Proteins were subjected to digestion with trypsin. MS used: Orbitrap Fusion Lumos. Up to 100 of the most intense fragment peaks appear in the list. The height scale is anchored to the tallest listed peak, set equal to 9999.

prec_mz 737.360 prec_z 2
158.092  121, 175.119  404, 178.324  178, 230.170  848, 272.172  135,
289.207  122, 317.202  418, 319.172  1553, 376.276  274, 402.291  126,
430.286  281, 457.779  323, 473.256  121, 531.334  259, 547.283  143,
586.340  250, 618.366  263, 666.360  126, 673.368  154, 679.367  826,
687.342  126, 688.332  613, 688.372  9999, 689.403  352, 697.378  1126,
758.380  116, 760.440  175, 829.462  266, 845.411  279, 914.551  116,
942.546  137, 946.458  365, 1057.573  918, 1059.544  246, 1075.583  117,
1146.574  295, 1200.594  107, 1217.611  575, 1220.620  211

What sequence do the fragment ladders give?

For the precursor at m/z 737.360 in charge state 2+, the neutral mass is 1472.705 Da.

y ladder, read from the C-terminal end, beginning with water plus a proton (19.018):
y1 175.119: +156.101 = R
y3 319.172: +144.053 = a gap (could be G + S, in either order)
y5 547.283: +228.111 = a gap (could be D + L/I, or E + V, or M + P, in either order)
Gap between the last y ion and the whole peptide (MH+): 926.43 = residues left unassigned

b ions read from the N-terminal end; the starting point is a proton (1.007):
b1 317.202: +316.195 = S with the terminal +229.16
b2 430.286: +113.084 = L/I
b3 531.334: +101.048 = T
b4 618.366: +87.032 = S
b5 689.403: +71.037 = A
b6 760.440: +71.037 = A

b 760.440 plus y 547.283 differs from the neutral mass plus two protons by 167.00 = S(+79.97)

The steps fix [TMT6plex]-SLTSAAS[Phospho]{228.111}{144.053}R, where a mass stands for residues that they leave open. Any L could be I.

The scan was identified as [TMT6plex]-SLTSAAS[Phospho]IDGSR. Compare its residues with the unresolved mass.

ID weighs 228.111, for the gap of 228.111.
GS weighs 144.053, for the gap of 144.053.
Total: 1472.707 Da calculated, 1472.705 Da from the precursor.

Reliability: 99%
Peaks accounted for:
y1-NH3 158.09
y1 175.12
tag ion 230.17
a1 289.21
b1 317.20
y3 319.17
a2 402.29
b2 430.29
b3 531.33
y5 547.28
b4 618.37
y7-H3PO4 687.34
precursor-H3PO4^2 688.37
b5 689.40
y8-H3PO4 758.38
b6 760.44
b7-H3PO4 829.46
y9-H3PO4 845.41
b8-H3PO4 942.55
y10-H3PO4 946.46
b9-H3PO4 1057.57
y11-H3PO4 1059.54